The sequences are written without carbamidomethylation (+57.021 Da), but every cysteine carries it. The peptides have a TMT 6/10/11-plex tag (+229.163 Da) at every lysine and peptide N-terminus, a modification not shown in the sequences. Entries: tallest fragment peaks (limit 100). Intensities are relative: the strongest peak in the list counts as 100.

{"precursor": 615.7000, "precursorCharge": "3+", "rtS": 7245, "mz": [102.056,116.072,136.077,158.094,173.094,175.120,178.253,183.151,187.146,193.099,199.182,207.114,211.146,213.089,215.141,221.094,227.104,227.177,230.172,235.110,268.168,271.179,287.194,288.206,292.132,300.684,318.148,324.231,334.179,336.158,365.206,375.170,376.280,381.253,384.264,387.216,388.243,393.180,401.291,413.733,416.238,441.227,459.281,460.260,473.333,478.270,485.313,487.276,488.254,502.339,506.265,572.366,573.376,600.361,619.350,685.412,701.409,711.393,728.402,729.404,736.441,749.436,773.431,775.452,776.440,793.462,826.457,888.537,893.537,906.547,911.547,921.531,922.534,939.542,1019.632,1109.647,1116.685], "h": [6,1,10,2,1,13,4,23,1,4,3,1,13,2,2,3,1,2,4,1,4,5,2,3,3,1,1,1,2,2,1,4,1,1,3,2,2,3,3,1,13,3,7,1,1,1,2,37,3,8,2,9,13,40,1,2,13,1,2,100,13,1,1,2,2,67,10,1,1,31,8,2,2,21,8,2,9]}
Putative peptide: GEALEPLIGYATLLR
Match confidence: high, 99%
Not ruled out: none
Modified residues: only the fixed ones
Formula: C82[13C]4H142N19[15N]O24
Monoisotopic mass: 1844.0610 Da
Mass error: +9.3 ppm
Intensity explained: 93%
Cleavages seen: 14 of 14
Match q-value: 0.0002
Organism: Desulfitobacterium hafniense
Measured neutral mass: 1844.078 Da
Residues whose order the peaks leave open: none
Fragment assignments:
y_1+ 175.120
y_2+ 288.206
y_3+ 401.291
y_4+ 502.339
y_5+ 573.376
y_6+ 736.441
y_7+ 793.462
y_8+ 906.547
y_9+ 1019.632
y_10+ 1116.685
b_1+ 287.194
b_2+ 416.238
b_3+ 487.276
b_4+ 600.361
b_5+ 729.404
b_6+ 826.457
b_7+ 939.542
b_9+ 1109.647
y_1-NH3+ 158.094
y_2-NH3+ 271.179
y_3-NH3+ 384.264
y_4-NH3+ 485.313
y_7-H2O+ 775.452
y_7-NH3+ 776.440
y_8-H2O+ 888.537
b_5-H2O+ 711.393
b_7-H2O+ 921.531
a_2+ 388.243
a_3+ 459.281
a_4+ 572.366
a_5+ 701.409
a_7+ 911.547
internal AT 173.094
internal PL-CO 183.151
internal TL-CO 187.146
internal GY-CO 193.099
internal LI-CO 199.182
internal YA-CO 207.114
internal PL 211.146
internal TL 215.141
internal GY 221.094
internal EP 227.104
internal LI 227.177
internal YA 235.110
internal GYA 292.132
internal YAT-H2O 318.148
internal PLI 324.231
internal IGY 334.179
internal YAT 336.158
internal PLIG 381.253
internal GYAT 393.180
immonium E 102.056
immonium Y 136.077
cleaved tag 230.172
b_7-H2O+ isotope 922.534

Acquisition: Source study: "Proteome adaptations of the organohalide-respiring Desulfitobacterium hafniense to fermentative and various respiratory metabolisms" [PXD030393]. Species of origin: Desulfitobacterium hafniense DCB-2. Sample details: strain: DCB-2; material: cells; extract: OFF-Gel peptide fraction; fraction: 02. The digesting enzyme was trypsin. Recorded with HCD fragmentation (instrument: Orbitrap Fusion Lumos).